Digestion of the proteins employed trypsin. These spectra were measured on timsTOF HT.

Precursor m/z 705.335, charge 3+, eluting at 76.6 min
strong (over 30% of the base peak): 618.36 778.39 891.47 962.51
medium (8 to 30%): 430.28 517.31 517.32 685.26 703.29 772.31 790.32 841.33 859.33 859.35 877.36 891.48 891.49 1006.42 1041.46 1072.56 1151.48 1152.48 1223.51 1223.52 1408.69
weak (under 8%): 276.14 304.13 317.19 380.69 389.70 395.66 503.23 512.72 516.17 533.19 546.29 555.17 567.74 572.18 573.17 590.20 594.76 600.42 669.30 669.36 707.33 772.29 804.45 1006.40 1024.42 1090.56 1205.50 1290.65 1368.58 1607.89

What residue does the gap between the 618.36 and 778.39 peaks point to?
The spacing comes out at 160.03. That corresponds to cysteine (C) with carbamidomethylation, residue mass 160.03.

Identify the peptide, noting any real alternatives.
QSDDSGISSFQALC[+57.0215]TSLAAR
Conf.: 99%
Could also be: none

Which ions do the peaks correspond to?
int(FQ) at 276.14, y3 at 317.19, y7-H2O++ at 380.69, y7++ at 389.70, y4 at 430.28, b5-NH3 at 516.17, y5 at 517.31, b5 at 533.19, b6-NH3 at 573.17, b6 at 590.20, y6 at 618.36, b7 at 703.29, b8-H2O at 772.31, y7 at 778.39, b8 at 790.32, b9-H2O at 859.35, b9 at 877.36, y8 at 891.47, y9 at 962.51, b10-H2O at 1006.42, b10 at 1024.42, y10-H2O at 1072.56, y10 at 1090.56, b11 at 1152.48, b12-H2O at 1205.50, b12 at 1223.52